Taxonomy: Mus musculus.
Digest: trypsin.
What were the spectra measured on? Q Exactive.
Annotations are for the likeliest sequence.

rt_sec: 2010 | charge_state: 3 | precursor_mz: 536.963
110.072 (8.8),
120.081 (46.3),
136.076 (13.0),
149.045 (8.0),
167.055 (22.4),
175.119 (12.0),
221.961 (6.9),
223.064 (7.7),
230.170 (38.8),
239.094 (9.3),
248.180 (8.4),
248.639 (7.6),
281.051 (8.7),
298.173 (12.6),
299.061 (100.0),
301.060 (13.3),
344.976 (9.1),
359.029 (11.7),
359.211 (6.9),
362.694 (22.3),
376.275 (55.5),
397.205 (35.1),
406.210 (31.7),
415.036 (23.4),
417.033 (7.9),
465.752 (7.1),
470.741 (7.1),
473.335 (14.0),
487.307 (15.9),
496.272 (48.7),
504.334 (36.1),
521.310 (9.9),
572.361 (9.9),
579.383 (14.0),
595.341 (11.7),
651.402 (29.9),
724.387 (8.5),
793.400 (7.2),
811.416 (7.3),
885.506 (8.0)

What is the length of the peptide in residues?
9 residues in total.

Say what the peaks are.
376.275 y1 +K[TMT6plex]
504.334 y2 +Q
651.402 y3 +F
885.506 y5 +SF
359.211 b1 +[TMT6plex]-E
496.272 b2 +H
248.639 b2++
595.341 b3 +V
298.173 b3++
724.387 b4 +E
362.694 b4++
811.416 b5 +S
406.210 b5++
487.307 y2-NH3
793.400 b5-H2O
397.205 b5-H2O++
470.741 b6-H2O++
110.072 imm(H)
120.081 imm(F)
230.170 tag ion

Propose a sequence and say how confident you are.
* [TMT6plex]-EHVESFFQK[TMT6plex] | 0.99

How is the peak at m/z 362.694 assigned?
The m/z 362.694 peak is b4++, meaning the first 4 residues (EHVE), charge 2+.